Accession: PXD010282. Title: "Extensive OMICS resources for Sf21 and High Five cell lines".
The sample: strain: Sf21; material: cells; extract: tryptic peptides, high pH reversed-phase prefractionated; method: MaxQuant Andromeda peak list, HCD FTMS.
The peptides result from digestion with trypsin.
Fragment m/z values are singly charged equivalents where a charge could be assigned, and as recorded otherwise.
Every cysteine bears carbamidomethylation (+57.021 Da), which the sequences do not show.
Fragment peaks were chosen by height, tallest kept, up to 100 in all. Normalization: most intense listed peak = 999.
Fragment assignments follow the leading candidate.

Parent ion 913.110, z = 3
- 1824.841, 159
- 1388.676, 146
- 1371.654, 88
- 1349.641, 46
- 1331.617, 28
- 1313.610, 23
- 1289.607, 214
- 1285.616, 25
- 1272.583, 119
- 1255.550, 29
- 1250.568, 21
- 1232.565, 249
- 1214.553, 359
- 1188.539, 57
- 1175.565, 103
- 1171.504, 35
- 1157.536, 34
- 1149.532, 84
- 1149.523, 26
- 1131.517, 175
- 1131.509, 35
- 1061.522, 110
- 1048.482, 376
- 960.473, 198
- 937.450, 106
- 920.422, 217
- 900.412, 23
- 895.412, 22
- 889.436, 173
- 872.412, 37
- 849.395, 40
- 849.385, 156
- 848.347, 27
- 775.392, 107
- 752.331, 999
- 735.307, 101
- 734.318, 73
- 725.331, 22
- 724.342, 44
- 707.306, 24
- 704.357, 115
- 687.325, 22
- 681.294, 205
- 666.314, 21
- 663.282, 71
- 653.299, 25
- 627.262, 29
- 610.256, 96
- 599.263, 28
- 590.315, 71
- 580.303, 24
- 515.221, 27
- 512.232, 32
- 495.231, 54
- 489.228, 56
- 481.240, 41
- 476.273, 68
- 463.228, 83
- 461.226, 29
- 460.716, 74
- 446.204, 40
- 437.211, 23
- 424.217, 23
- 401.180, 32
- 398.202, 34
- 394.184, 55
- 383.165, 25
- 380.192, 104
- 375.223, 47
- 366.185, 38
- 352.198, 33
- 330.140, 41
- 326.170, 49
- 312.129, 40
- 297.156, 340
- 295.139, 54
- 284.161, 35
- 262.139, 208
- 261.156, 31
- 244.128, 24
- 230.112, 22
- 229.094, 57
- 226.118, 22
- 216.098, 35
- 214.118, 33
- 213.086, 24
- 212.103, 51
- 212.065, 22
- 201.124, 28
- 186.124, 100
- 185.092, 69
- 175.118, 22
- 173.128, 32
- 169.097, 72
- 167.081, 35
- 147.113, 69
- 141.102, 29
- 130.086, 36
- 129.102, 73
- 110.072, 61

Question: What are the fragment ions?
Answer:
  147.113 y1
  262.139 y2
  375.223 y3
  476.273 y4
  590.315 y5
  704.357 y6
  775.392 y7
  889.436 y8
  960.473 y9
  1061.522 y10
  1175.565 y11
  1289.607 y12
  1388.676 y13
  394.184 b4
  495.231 b5
  610.256 b6
  681.294 b7
  752.331 b8
  849.385 b9
  920.422 b10
  460.716 b10²⁺
  1048.482 b11
  1149.532 b12
  1250.568 b13
  1349.641 b14
  1131.517 b23²⁺
  129.102 y1-H2O
  130.086 y1-NH3
  244.128 y2-H2O
  687.325 y6-NH3
  872.412 y8-NH3
  1272.583 y12-NH3
  1371.654 y13-NH3
  663.282 b7-H2O
  734.318 b8-H2O
  735.307 b8-NH3
  1232.565 b13-H2O
  666.314 b14-H2O²⁺
  366.185 a4
  653.299 a7
  724.342 a8
  141.102 internal AP-CO
  169.097 internal AP
  173.128 internal TV-CO
  186.124 internal VN-CO
  201.124 internal TV
  212.103 internal QT-H2O
  214.118 internal VN
  216.098 internal NT
  229.094 internal NN
  230.112 internal QT
  297.156 internal PAQ
  312.129 internal NNT-H2O
  330.140 internal NNT
  398.202 internal PAQT
  401.180 internal NNTA
  110.072 H immonium

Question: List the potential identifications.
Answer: AANHTDAAPAQTTVVNNTANANNTIDK (99%)